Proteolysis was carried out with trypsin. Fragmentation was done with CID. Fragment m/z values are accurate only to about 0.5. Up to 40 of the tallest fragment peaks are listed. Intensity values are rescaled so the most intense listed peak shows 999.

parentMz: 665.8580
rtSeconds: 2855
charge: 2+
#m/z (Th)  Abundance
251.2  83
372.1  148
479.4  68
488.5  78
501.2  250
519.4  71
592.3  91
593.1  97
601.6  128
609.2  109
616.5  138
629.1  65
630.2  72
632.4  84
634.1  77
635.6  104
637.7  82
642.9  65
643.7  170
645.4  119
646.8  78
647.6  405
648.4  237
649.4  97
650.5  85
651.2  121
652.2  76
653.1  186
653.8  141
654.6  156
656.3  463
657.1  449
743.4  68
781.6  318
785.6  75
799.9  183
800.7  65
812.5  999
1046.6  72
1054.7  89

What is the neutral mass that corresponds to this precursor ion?
1329.701 Da. Working: subtract the proton mass 1.00728 from the m/z, then multiply by 2.

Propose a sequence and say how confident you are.
1. EM[Oxidation]LEPVQTLVR: 99%

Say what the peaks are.
372.1 = b3-18 | 488.5 = y4 | 501.2 = b4-18 | 519.4 = b4 | 601.6 = y10(2+) | 616.5 = y5 | 812.5 = y7 | 1054.7 = y9

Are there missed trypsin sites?
No missed cleavages.

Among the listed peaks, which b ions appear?
b4.

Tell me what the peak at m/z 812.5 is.
The m/z 812.5 peak is y7, meaning the last 7 residues (PVQTLVR), charge 1+.